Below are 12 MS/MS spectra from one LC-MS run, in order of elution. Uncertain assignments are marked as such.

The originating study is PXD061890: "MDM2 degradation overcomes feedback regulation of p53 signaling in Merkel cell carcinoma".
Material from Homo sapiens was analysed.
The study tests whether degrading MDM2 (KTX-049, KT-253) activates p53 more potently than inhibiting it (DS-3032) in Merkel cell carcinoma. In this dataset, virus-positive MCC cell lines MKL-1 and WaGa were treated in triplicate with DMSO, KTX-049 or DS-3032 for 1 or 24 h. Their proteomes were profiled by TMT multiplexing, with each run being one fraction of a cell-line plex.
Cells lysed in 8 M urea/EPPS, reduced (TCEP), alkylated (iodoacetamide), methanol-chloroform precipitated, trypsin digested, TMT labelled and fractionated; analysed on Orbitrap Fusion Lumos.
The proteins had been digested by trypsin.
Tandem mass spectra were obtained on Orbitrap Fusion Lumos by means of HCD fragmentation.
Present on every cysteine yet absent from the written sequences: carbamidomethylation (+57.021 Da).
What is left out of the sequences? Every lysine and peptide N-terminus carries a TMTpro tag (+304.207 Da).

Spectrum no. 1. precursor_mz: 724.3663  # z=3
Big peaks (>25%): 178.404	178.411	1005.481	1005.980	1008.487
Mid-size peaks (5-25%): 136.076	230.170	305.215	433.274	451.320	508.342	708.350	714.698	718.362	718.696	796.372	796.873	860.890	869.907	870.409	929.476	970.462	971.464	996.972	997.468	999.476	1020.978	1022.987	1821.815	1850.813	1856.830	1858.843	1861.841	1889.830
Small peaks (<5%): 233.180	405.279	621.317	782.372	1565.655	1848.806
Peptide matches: no reliable match

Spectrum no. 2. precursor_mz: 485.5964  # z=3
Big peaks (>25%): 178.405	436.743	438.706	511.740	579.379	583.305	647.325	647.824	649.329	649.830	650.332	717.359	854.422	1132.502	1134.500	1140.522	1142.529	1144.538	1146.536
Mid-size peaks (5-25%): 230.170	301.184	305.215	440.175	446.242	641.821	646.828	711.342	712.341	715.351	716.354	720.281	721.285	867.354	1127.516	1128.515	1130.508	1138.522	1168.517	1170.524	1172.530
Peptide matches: unknown

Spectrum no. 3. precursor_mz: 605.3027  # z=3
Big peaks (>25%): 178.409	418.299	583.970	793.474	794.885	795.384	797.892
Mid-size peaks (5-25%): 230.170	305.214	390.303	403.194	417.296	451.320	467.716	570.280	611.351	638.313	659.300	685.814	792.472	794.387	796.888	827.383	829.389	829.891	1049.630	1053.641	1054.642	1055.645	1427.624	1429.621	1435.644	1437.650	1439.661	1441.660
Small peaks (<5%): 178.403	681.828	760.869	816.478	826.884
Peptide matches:
1. M(+15.99)SVIEEGDCK with a sodium ion in place of a proton (+21.982 Da); the site is not settled, probability 0.40
Fragment ions:
cleaved tag 305.214
y4(2+) 403.194
y1 451.320
y5(2+) 467.716
precursor-CH4SO(3+) 583.970
y2 611.351
y8(2+) 638.313
y9(2+) 681.828
b5-CH4SO 816.478

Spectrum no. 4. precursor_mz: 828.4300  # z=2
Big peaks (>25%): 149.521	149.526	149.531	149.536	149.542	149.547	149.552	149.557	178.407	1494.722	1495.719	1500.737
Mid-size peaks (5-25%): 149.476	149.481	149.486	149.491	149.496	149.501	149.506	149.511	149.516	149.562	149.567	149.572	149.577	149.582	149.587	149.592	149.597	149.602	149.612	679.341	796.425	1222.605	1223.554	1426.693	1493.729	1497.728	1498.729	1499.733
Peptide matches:
1. EWAFEESK plus a sodium ion in place of a proton (+21.982 Da), site not determined, probability 0.25
Fragment ions:
y7 1222.605

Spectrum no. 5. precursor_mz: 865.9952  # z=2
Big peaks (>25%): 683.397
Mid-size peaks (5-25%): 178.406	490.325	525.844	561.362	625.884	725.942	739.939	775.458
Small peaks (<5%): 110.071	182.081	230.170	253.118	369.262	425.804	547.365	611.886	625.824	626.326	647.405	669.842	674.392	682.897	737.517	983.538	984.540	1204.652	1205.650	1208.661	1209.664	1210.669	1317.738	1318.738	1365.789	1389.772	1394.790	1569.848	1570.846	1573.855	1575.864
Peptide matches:
1. KLEAAEDIAY, probability 0.99
Fragment ions:
y1 182.081
y2 253.118
b5(2+) 561.362
b6(2+) 625.884
b7-H2O(2+) 674.392
b7(2+) 683.397
b1 737.517
b8(2+) 739.939
b9(2+) 775.458
b7 1365.789

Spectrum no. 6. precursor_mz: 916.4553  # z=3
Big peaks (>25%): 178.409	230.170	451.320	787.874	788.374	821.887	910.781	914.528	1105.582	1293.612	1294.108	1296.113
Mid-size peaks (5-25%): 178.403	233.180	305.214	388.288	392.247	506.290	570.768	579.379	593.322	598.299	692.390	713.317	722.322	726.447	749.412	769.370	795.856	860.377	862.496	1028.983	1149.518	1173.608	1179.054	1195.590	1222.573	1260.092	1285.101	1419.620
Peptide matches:
1. SNSVGIQDAFNDGSDSTFQK with a sodium ion in place of a proton (+21.982 Da); the site is not settled, probability 0.90
Fragment ions:
cleaved tag 305.214
b1 392.247
y1 451.320
b2 506.290
y2 579.379
b3 593.322
b4 692.390
y3 726.447
b5 749.412
y12(2+) 821.887
b6 862.496
precursor-NH3(3+) 910.781
y5 914.528
b8 1105.582
y8 1173.608

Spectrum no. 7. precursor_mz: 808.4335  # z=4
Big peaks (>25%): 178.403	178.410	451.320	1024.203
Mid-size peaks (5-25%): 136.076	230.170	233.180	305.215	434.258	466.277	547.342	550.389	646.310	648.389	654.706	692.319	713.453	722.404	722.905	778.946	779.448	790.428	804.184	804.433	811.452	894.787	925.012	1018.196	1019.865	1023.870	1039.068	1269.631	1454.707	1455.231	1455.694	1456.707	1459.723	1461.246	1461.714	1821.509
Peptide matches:
1. ELTYQNTDLSEIKEEEQVK + a sodium ion in place of a proton (+21.982 Da) (site open), probability 0.90
Fragment ions:
Imm-Y 136.076
cleaved tag 305.215
b1 434.258
y1 451.320
b2 547.342
y2 550.389
b3 648.389
y11(3+) 654.706
precursor-NH3(4+) 804.184
precursor-NH3(4+) M+1 804.433
b4 811.452
y10(2+) 925.012
y12(2+) 1039.068
b8 1269.631

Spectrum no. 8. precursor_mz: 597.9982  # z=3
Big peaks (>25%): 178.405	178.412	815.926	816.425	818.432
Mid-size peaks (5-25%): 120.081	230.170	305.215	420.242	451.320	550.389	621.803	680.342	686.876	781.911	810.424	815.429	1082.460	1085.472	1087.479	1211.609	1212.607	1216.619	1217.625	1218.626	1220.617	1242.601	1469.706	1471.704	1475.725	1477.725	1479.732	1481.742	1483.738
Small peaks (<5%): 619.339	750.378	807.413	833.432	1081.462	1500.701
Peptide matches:
1. DAQMLIEDVK with a sodium ion in place of a proton (+21.982 Da) (unlocalised), probability 0.90
Fragment ions:
cleaved tag 305.215
b1 420.242
y1 451.320
y2 550.389
b3 619.339
y9(2+) 686.876
b4 750.378
b8 1242.601

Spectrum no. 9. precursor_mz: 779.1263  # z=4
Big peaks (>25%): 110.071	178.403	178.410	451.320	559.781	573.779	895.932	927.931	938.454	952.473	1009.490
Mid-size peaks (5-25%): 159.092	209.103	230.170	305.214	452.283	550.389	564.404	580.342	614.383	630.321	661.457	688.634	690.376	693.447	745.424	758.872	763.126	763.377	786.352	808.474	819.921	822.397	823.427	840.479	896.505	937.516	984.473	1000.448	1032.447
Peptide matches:
1. FQQDDAHIFCAM(+15.99)EQIEDEIK, carrying a sodium ion in place of a proton (+21.982 Da) at an undetermined site, probability 0.90
Fragment ions:
Imm-H 110.071
int(AH) 209.103
cleaved tag 305.214
y1 451.320
b1 452.283
y2 564.404
b7(2+) 573.779
b2 580.342
b8(2+) 630.321
y3 693.447
precursor-CH4SO(4+) 763.126
precursor-CH4SO(4+) M+1 763.377
y4 808.474
b4 823.427
y12-CH4SO(2+) 895.932
y12(2+) 927.931
y5 937.516
b5 938.454
y13-CH4SO(2+) 952.473
y13(2+) 984.473
b6 1009.490
b14(2+) 1032.447

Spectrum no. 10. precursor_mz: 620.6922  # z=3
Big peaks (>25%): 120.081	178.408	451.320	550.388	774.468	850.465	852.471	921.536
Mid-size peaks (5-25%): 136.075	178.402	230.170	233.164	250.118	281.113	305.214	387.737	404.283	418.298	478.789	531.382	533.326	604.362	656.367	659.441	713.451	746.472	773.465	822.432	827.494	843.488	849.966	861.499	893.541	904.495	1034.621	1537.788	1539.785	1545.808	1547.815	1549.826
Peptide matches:
1. ILEEDLEQIK and a sodium ion in place of a proton (+21.982 Da), position not fixed by the fragments, probability 0.90
Fragment ions:
cleaved tag 305.214
b1 418.298
y1 451.320
y5(2+) 478.789
b2 531.382
y4 843.488
b5 904.495

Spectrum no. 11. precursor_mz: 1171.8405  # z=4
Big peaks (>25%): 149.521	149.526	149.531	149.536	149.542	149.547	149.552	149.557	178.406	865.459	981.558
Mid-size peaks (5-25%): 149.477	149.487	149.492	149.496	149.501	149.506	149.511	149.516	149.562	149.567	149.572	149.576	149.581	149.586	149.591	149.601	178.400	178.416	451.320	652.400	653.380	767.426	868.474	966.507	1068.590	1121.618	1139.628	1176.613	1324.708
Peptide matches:
1. FTVDTISAGQGDVM(+15.99)VFVEDPEGNKEEAQVTPDSDK at M+1, probability 0.75
2. FTVDTISAGQGDVM(+15.99)VFVEDPEGN(+0.98)KEEAQVTPDSDK, probability 0.10
Fragment ions for the leading candidate:
y1 451.320
b3 652.400
y3 653.380
b4 767.426
y5 865.459
b5 868.474
y6 966.507
b6 981.558
b7 1068.590
b8-H2O 1121.618
b8 1139.628
y16(2+) 1176.613
b10 1324.708

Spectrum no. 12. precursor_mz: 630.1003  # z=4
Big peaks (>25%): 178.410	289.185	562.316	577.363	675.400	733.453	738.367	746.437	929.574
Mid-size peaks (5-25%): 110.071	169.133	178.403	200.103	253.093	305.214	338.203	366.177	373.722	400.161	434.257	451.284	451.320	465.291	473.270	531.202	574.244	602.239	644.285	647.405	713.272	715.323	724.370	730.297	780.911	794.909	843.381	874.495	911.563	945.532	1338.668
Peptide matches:
1. EQLAQAMFDHIPVGVGS(-18.01)K, probability 0.90
Fragment ions:
Imm-H 110.071
int(AQ) 200.103
int(DH) 253.093
y3(2+) 289.185
cleaved tag 305.214
int(DHI) 366.177
int(FDH) 400.161
b1 434.257
y1 451.320
y7(2+) 465.291
int(MFDH) 531.202
b2 562.316
y3 577.363
a3 647.405
b3 675.400
y5 733.453
b10(2+) 738.367
b4 746.437
b11(2+) 794.909
b5 874.495
y7-H2O 911.563
y7 929.574
b6 945.532
b9 1338.668